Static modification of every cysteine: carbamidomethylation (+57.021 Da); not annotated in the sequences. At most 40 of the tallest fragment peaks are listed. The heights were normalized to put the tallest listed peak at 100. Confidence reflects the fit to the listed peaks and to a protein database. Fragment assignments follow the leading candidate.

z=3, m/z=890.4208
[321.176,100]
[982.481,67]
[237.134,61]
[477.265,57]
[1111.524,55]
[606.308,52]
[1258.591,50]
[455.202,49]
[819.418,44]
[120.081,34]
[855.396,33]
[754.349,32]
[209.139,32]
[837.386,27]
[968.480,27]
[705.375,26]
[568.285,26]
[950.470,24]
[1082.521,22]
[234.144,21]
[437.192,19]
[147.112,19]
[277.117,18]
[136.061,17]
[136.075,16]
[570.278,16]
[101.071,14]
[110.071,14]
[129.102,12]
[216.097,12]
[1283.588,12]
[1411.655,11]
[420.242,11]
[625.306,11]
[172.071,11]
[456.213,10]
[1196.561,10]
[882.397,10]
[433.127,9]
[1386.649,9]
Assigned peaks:
y(3): 321.176
y(9): 982.481
b(2): 237.134
y(5): 477.265
y(10): 1111.524
y(6): 606.308
y(11): 1258.591
b(3): 455.202
y(8): 819.418
imm. F: 120.081
b(7): 855.396
b(6): 754.349
a(2): 209.139
b(7)-H2O: 837.386
b(8): 968.480
y(7): 705.375
b(4): 568.285
b(8)-H2O: 950.470
b(9): 1082.521
y(2): 234.144
b(3)-H2O: 437.192
y(1): 147.112
internal-FE: 277.117
imm. Y: 136.075
b(10) 2+: 570.278
imm. Q: 101.071
imm. H: 110.071
y(1)-H2O: 129.102
internal-SQ: 216.097
b(12): 1283.588
b(13): 1411.655
y(4): 420.242
b(5): 625.306
internal-NG: 172.071
b(11): 1196.561
y(12): 1386.649
Top candidate: HVW(diox)LGETINGGSQFEYNVEGVSSK
Est. probability: 0.90
Modified residues: dioxidation on W3
Chemical formula: C117H173N31O41
Theoretical neutral mass: 2668.2405 Da
Mass error: +0.0 ppm
Backbone bonds with an ion: 22 of 23
Neutral mass: 2668.241 Da

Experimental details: The protein sample was treated with trypsin for digestion. MS instrument: Q Exactive.